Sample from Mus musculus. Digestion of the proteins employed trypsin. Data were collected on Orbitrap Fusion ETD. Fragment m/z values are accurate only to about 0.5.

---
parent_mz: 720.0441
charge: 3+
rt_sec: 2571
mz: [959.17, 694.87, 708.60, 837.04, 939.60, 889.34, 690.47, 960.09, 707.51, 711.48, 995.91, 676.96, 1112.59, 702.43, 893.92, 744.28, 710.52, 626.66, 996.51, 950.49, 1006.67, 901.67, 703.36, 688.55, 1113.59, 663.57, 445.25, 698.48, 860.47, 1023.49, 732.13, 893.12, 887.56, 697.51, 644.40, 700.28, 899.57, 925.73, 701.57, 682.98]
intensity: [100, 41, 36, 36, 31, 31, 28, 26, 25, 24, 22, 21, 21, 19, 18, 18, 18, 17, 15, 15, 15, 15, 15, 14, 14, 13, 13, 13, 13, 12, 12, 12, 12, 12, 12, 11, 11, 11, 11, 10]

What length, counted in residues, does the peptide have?
19 residues long.

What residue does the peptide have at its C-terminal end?
Lysine (K).

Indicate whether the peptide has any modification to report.
No, there is none to report.

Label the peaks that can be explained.
663.57 is y12++, 837.04 is y15++ +PIH, 901.67 is y16++ +E, 959.17 is y17++ +D, 1023.49 is y18++ +Q, 688.55 is b12++, 893.92 is b16++, 1006.67 is b18++ +LL, 732.13 is y13++ or b13++

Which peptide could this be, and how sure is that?
LQDEPIHGEQLDSHVSLLK
Assignment confidence: 0.99
Other possibilities: none found

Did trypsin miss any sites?
No missed cleavages.